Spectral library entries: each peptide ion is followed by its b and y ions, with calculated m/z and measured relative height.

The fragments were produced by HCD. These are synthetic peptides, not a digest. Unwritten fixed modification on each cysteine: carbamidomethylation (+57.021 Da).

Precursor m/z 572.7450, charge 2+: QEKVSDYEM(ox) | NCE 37
m/z: 887.382; Int: 1 (y7),
m/z: 850.394; Int: 2 (b7),
m/z: 687.331; Int: 3 (b6),
m/z: 572.304; Int: 2 (b5),
m/z: 485.272; Int: 4 (b4),
m/z: 458.159; Int: 2 (y3),
m/z: 386.203; Int: 3 (b3),
m/z: 295.096; Int: 8 (y2),
m/z: 258.108; Int: 5 (b2),
m/z: 166.053; Int: 100 (y1)

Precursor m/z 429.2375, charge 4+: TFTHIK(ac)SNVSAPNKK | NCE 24
m/z: 971.495; Int: 8 (b8),
m/z: 857.452; Int: 4 (b7),
m/z: 770.420; Int: 8 (b6),
m/z: 743.441; Int: 3 (y7),
m/z: 682.886; Int: 3 (y12(2+)),
m/z: 644.373; Int: 80 (y6),
m/z: 614.356; Int: 12 (y11(2+)),
m/z: 579.301; Int: 3 (b10(2+)),
m/z: 557.814; Int: 3 (y10(2+)),
m/z: 557.341; Int: 29 (y5),
m/z: 538.298; Int: 36 (y14(3+)),
m/z: 535.785; Int: 17 (b9(2+)),
m/z: 489.276; Int: 79 (y13(3+)),
m/z: 486.303; Int: 88 (y4),
m/z: 472.762; Int: 9 (y9(2+)),
m/z: 455.593; Int: 7 (y12(3+)),
m/z: 429.246; Int: 100 (y8(2+)),
m/z: 389.251; Int: 3 (y3),
m/z: 386.536; Int: 2 (b10(3+)),
m/z: 385.713; Int: 6 (b6(2+)),
m/z: 372.224; Int: 3 (y7(2+)),
m/z: 322.690; Int: 12 (y6(2+)),
m/z: 279.174; Int: 10 (y5(2+)),
m/z: 275.208; Int: 4 (y2),
m/z: 249.123; Int: 16 (b2),
m/z: 243.655; Int: 27 (y4(2+)),
m/z: 147.113; Int: 9 (y1)

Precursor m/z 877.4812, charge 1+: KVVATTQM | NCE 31
m/z: 728.430; Int: 90 (b7),
m/z: 650.318; Int: 20 (y6),
m/z: 600.372; Int: 78 (b6),
m/z: 551.249; Int: 17 (y5),
m/z: 499.324; Int: 91 (b5),
m/z: 480.212; Int: 27 (y4),
m/z: 398.276; Int: 100 (b4),
m/z: 379.165; Int: 39 (y3),
m/z: 327.239; Int: 45 (b3),
m/z: 278.117; Int: 48 (y2),
m/z: 228.171; Int: 14 (b2)

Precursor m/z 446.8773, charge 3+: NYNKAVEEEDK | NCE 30
m/z: 819.373; Int: 24 (y7),
m/z: 748.336; Int: 36 (y6),
m/z: 690.357; Int: 7 (b6),
m/z: 649.268; Int: 100 (y5),
m/z: 591.289; Int: 36 (b5),
m/z: 531.259; Int: 9 (y9(2+)),
m/z: 520.225; Int: 42 (y4),
m/z: 474.238; Int: 7 (y8(2+)),
m/z: 391.182; Int: 19 (y3),
m/z: 278.114; Int: 21 (b2),
m/z: 262.140; Int: 45 (y2),
m/z: 260.629; Int: 8 (b4(2+)),
m/z: 147.113; Int: 22 (y1)

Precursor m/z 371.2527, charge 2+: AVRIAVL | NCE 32
m/z: 610.404; Int: 38 (b6),
m/z: 571.393; Int: 8 (y5),
m/z: 511.335; Int: 100 (b5),
m/z: 440.298; Int: 20 (b4),
m/z: 327.214; Int: 24 (b3),
m/z: 231.170; Int: 5 (y2),
m/z: 171.113; Int: 4 (b2),
m/z: 132.102; Int: 49 (y1)

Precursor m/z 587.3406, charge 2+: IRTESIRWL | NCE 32
m/z: 904.489; Int: 30 (y7),
m/z: 803.441; Int: 6 (y6),
m/z: 700.399; Int: 5 (b6),
m/z: 674.398; Int: 9 (y5),
m/z: 530.799; Int: 100 (y8(2+)),
m/z: 521.793; Int: 4 (b8(2+)),
m/z: 500.283; Int: 7 (b4),
m/z: 428.754; Int: 29 (b7(2+)),
m/z: 318.181; Int: 5 (y2),
m/z: 270.192; Int: 6 (b2),
m/z: 132.102; Int: 2 (y1)

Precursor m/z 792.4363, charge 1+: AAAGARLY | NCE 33
m/z: 650.362; Int: 10 (y6),
m/z: 611.362; Int: 20 (b7),
m/z: 579.325; Int: 6 (y5),
m/z: 498.278; Int: 100 (b6),
m/z: 451.266; Int: 7 (y3),
m/z: 342.177; Int: 26 (b5),
m/z: 295.165; Int: 8 (y2),
m/z: 271.140; Int: 31 (b4),
m/z: 214.119; Int: 6 (b3),
m/z: 182.081; Int: 5 (y1),
m/z: 143.081; Int: 12 (b2)

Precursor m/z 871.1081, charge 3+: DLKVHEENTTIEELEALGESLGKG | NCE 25
m/z: 1331.669; Int: 13 (y13),
m/z: 1280.648; Int: 7 (b11),
m/z: 1204.595; Int: 7 (b22(2+)),
m/z: 1202.626; Int: 12 (y12),
m/z: 1176.084; Int: 12 (b21(2+)),
m/z: 1167.564; Int: 14 (b10),
m/z: 1119.542; Int: 8 (b20(2+)),
m/z: 1076.026; Int: 10 (b19(2+)),
m/z: 1073.584; Int: 18 (y11),
m/z: 1011.505; Int: 11 (b18(2+)),
m/z: 982.994; Int: 58 (b17(2+)),
m/z: 960.500; Int: 51 (y10),
m/z: 926.452; Int: 85 (b16(2+)),
m/z: 890.934; Int: 55 (b15(2+)),
m/z: 831.457; Int: 55 (y9),
m/z: 826.412; Int: 53 (b14(2+)),
m/z: 823.928; Int: 4 (y16(2+)),
m/z: 769.870; Int: 67 (b13(2+)),
m/z: 760.420; Int: 46 (y8),
m/z: 705.349; Int: 32 (b12(2+)),
m/z: 647.336; Int: 100 (y7),
m/z: 640.828; Int: 25 (b11(2+)),
m/z: 590.314; Int: 18 (y6),
m/z: 584.286; Int: 31 (b10(2+)),
m/z: 533.762; Int: 6 (b9(2+)),
m/z: 483.238; Int: 4 (b8(2+)),
m/z: 461.272; Int: 17 (y5),
m/z: 374.240; Int: 12 (y4),
m/z: 261.156; Int: 35 (y3),
m/z: 229.118; Int: 11 (b2),
m/z: 204.134; Int: 10 (y2)

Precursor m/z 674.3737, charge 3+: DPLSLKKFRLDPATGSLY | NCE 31
m/z: 1313.758; Int: 7 (b11),
m/z: 1198.731; Int: 3 (b10),
m/z: 920.520; Int: 32 (b17(2+)),
m/z: 863.978; Int: 78 (b16(2+)),
m/z: 848.475; Int: 2 (y15(2+)),
m/z: 820.462; Int: 22 (b15(2+)),
m/z: 804.959; Int: 9 (y14(2+)),
m/z: 791.951; Int: 9 (b14(2+)),
m/z: 782.477; Int: 1 (b7),
m/z: 741.427; Int: 17 (b13(2+)),
m/z: 708.356; Int: 2 (y7),
m/z: 657.382; Int: 27 (b11(2+)),
m/z: 654.382; Int: 2 (b6),
m/z: 599.869; Int: 7 (b10(2+)),
m/z: 543.327; Int: 1 (b9(2+)),
m/z: 540.266; Int: 1 (y5),
m/z: 526.287; Int: 5 (b5),
m/z: 413.203; Int: 9 (b4),
m/z: 326.171; Int: 8 (b3),
m/z: 295.165; Int: 23 (y2),
m/z: 213.087; Int: 9 (b2),
m/z: 182.081; Int: 100 (y1)

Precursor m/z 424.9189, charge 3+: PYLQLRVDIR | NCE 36
m/z: 588.348; Int: 27 (y9(2+)),
m/z: 506.817; Int: 20 (y8(2+)),
m/z: 502.298; Int: 3 (y4),
m/z: 450.275; Int: 2 (y7(2+)),
m/z: 403.230; Int: 4 (y3),
m/z: 288.203; Int: 100 (y2),
m/z: 261.123; Int: 6 (b2),
m/z: 175.119; Int: 28 (y1)

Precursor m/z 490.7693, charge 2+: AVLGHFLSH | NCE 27
m/z: 825.462; Int: 17 (b8),
m/z: 810.426; Int: 77 (y7),
m/z: 738.430; Int: 28 (b7),
m/z: 697.342; Int: 54 (y6),
m/z: 640.320; Int: 17 (y5),
m/z: 625.346; Int: 10 (b6),
m/z: 503.261; Int: 20 (y4),
m/z: 478.277; Int: 6 (b5),
m/z: 455.251; Int: 27 (y8(2+)),
m/z: 405.716; Int: 100 (y7(2+)),
m/z: 369.719; Int: 6 (b7(2+)),
m/z: 356.193; Int: 11 (y3),
m/z: 349.174; Int: 24 (y6(2+)),
m/z: 341.218; Int: 5 (b4),
m/z: 320.664; Int: 19 (y5(2+)),
m/z: 284.197; Int: 6 (b3),
m/z: 243.109; Int: 18 (y2),
m/z: 171.113; Int: 96 (b2),
m/z: 156.077; Int: 96 (y1)

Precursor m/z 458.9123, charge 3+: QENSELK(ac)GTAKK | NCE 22
m/z: 787.504; Int: 4 (y7),
m/z: 701.310; Int: 8 (b6),
m/z: 674.420; Int: 14 (y6),
m/z: 623.836; Int: 16 (y11(2+)),
m/z: 588.226; Int: 6 (b5),
m/z: 559.314; Int: 100 (y10(2+)),
m/z: 504.314; Int: 38 (y5),
m/z: 502.293; Int: 50 (y9(2+)),
m/z: 458.777; Int: 35 (y8(2+)),
m/z: 436.211; Int: 5 (b7(2+)),
m/z: 394.255; Int: 37 (y7(2+)),
m/z: 346.245; Int: 1 (y3),
m/z: 337.713; Int: 21 (y6(2+)),
m/z: 275.208; Int: 1 (y2),
m/z: 258.108; Int: 8 (b2),
m/z: 252.661; Int: 16 (y5(2+)),
m/z: 147.113; Int: 6 (y1)

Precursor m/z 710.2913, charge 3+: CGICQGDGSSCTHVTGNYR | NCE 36
m/z: 1510.634; Int: 9 (y14),
m/z: 1338.586; Int: 13 (y12),
m/z: 1281.564; Int: 4 (y11),
m/z: 1194.532; Int: 17 (y10),
m/z: 1107.500; Int: 18 (y9),
m/z: 947.469; Int: 24 (y8),
m/z: 899.865; Int: 8 (y16(2+)),
m/z: 846.422; Int: 53 (y7),
m/z: 819.850; Int: 3 (y15(2+)),
m/z: 755.821; Int: 29 (y14(2+)),
m/z: 727.310; Int: 7 (y13(2+)),
m/z: 709.363; Int: 61 (y6),
m/z: 669.796; Int: 22 (y12(2+)),
m/z: 641.286; Int: 10 (y11(2+)),
m/z: 610.294; Int: 94 (y5),
m/z: 597.770; Int: 12 (y10(2+)),
m/z: 554.254; Int: 3 (y9(2+)),
m/z: 509.247; Int: 33 (y4),
m/z: 491.174; Int: 6 (b4),
m/z: 474.238; Int: 4 (y8(2+)),
m/z: 452.225; Int: 3 (y3),
m/z: 423.714; Int: 12 (y7(2+)),
m/z: 338.182; Int: 9 (y2),
m/z: 331.143; Int: 69 (b3),
m/z: 218.059; Int: 100 (b2),
m/z: 175.119; Int: 13 (y1)

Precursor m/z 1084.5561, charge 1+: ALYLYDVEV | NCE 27
m/z: 967.477; Int: 23 (b8),
m/z: 900.435; Int: 3 (y7),
m/z: 838.435; Int: 45 (b7),
m/z: 739.366; Int: 58 (b6),
m/z: 737.372; Int: 4 (y6),
m/z: 624.339; Int: 30 (b5),
m/z: 461.276; Int: 75 (b4),
m/z: 348.192; Int: 100 (b3),
m/z: 346.197; Int: 5 (y3),
m/z: 247.129; Int: 3 (y2),
m/z: 185.128; Int: 6 (b2)